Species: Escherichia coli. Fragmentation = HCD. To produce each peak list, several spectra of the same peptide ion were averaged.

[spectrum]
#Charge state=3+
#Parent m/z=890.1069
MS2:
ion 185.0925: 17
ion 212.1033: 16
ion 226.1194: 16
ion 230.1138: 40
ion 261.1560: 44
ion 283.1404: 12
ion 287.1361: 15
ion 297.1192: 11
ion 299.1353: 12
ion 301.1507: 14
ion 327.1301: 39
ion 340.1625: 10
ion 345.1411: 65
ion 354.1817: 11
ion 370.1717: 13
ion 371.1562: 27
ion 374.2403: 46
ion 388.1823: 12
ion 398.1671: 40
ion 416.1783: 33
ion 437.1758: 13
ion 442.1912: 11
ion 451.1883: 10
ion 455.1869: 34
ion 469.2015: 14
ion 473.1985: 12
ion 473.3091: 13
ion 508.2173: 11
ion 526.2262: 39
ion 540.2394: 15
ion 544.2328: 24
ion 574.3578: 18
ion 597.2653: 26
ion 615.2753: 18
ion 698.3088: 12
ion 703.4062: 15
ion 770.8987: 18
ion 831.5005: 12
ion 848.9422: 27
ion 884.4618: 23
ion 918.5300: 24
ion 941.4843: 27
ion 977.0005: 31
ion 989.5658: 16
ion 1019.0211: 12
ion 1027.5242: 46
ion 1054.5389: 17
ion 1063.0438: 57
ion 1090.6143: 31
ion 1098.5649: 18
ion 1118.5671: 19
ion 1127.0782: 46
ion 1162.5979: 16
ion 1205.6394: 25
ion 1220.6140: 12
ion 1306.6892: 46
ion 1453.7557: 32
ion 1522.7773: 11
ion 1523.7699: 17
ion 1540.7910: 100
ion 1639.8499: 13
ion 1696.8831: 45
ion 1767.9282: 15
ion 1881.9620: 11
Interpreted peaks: [(261.1560, "y2"), (374.2403, "y3"), (473.3091, "y4"), (574.3578, "y5"), (703.4062, "y6"), (831.5005, "y7"), (918.5300, "y8"), (989.5658, "y9"), (1090.6143, "y10"), (1205.6394, "y11"), (1306.6892, "y12"), (1453.7557, "y13"), (1540.7910, "y14"), (770.8987, "y14(2+)"), (1639.8499, "y15"), (1696.8831, "y16"), (848.9422, "y16(2+)"), (1767.9282, "y17"), (884.4618, "y17(2+)"), (1881.9620, "y18"), (941.4843, "y18(2+)"), (977.0005, "y19(2+)"), (1027.5242, "y20(2+)"), (1063.0438, "y21(2+)"), (1098.5649, "y22(2+)"), (1127.0782, "y23(2+)"), (1162.5979, "y24(2+)"), (230.1138, "b3"), (345.1411, "b4"), (416.1783, "b5"), (473.1985, "b6"), (544.2328, "b7"), (615.2753, "b8"), (1522.7773, "y14-H2O"), (1523.7699, "y14-NH3"), (1019.0211, "y20-NH3(2+)"), (1054.5389, "y21-NH3(2+)"), (1118.5671, "y23-NH3(2+)"), (212.1033, "b3-H2O"), (327.1301, "b4-H2O"), (398.1671, "b5-H2O"), (455.1869, "b6-H2O"), (526.2262, "b7-H2O"), (597.2653, "b8-H2O"), (698.3088, "b9-H2O"), (388.1823, "a5"), (287.1361, "internal TAN"), (301.1507, "internal GAAT"), (451.1883, "internal SFTD")]
Peptide call: TGADAGAATANAGVSFTDTASKETVLNK
P(correct): 99%
PTMs: none; Molecular formula: C111H182N32O44; Monoisotopic mass: 2667.2988 Da; Matched intensity: 87%; Backbone bonds with an ion: 24 of 27; Residues the ladder does not order: T1-A3, N27-K28